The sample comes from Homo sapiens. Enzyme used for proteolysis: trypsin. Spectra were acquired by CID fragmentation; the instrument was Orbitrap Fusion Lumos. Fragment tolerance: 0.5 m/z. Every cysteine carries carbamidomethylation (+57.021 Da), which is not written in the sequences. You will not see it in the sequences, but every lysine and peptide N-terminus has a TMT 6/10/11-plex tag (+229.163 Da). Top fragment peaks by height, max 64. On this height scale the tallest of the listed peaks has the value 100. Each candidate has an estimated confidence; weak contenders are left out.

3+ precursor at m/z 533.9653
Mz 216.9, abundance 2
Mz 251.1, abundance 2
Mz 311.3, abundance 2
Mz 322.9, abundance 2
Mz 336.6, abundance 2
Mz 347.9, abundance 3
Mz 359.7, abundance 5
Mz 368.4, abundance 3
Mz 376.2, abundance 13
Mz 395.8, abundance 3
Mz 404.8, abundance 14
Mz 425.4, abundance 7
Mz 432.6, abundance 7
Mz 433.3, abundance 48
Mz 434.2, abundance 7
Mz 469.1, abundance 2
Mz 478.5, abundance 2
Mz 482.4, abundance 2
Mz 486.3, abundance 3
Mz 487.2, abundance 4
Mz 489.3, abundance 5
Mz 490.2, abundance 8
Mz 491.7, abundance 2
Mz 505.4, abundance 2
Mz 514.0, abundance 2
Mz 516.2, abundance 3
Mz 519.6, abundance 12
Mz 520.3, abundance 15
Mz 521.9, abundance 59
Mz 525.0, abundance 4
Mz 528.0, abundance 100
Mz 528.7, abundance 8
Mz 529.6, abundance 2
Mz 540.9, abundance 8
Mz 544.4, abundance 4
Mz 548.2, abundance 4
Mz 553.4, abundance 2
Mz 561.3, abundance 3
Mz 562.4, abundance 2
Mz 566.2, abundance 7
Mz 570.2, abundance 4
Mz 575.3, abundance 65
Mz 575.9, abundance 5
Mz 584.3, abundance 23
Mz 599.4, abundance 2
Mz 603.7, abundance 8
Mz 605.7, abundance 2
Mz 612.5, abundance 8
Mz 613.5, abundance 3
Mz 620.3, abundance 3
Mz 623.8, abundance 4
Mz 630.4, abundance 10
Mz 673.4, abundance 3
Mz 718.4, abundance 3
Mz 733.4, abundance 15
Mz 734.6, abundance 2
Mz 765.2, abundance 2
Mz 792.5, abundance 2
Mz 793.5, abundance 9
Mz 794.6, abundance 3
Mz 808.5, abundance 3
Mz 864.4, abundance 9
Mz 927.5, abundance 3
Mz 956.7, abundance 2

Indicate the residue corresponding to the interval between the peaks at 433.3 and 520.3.
Difference 87.0, in line with serine (S) (residue mass 87.0).

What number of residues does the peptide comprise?
10 residues.

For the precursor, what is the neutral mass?
Result 1598.874 Da; calc: (m/z − 1.00728) × 3.

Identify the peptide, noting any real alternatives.
NIYLMDTSGK (prob. 0.99)

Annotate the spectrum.
528.0 prec-H2O+++
575.3 b8-H2O++
433.3 y2
584.3 b8++
520.3 y3
733.4 b4
376.2 y1
864.4 b5
540.9 b7++
620.3 b3
734.6 b4 isotope